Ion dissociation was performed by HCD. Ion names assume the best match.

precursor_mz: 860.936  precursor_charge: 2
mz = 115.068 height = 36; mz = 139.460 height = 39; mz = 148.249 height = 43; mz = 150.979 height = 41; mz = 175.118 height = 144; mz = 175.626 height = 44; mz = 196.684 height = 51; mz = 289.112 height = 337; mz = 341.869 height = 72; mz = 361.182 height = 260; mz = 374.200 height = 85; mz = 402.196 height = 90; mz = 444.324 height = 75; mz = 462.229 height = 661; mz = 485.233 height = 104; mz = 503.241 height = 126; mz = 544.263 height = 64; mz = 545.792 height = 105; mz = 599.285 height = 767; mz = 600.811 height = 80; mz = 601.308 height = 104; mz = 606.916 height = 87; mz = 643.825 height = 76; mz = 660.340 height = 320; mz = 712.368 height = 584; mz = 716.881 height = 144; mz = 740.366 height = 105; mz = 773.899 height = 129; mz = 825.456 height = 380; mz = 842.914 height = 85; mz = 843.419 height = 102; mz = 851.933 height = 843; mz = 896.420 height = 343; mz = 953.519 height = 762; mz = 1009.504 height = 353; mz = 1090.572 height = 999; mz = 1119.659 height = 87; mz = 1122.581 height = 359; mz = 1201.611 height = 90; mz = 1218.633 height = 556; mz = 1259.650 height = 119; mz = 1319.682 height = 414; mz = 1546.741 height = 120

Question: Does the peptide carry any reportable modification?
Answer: No reportable modification.

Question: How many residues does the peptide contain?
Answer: 15 amino acid residues.

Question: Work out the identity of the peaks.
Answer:
175.118  y1
289.112  b3
361.182  y3
374.200  a4
402.196  b4
462.229  y4
485.233  b5-H2O
503.241  b5
545.792  y9++
599.285  y5
600.811  y10-H2O++
601.308  y10-NH3++
660.340  y11++
712.368  y6
716.881  y12++
825.456  y7
851.933  parent-H2O++
896.420  b8
953.519  y8
1009.504  b9
1090.572  y9
1122.581  b10
1201.611  y10-NH3
1218.633  y10
1259.650  b11
1319.682  y11
1546.741  b14

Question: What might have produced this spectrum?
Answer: SSNLTQHQLLHTGER, 0.99

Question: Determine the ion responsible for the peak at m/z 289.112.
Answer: The peak at m/z 289.112 is b3: the first 3 residues (SSN), charge 1+.

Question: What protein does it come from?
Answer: Zinc finger protein 324A (ZNF324, O75467), residues 437 to 451 (shared; other genes: 1).

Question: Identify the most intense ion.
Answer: m/z: 1090.572 | Ion: y9 | Description: the last 9 residues (HQLLHTGER), charge 1+

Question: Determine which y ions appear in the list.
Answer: y1, y3, y4, y5, y6, y7, y8, y9, y10, y11 and y12.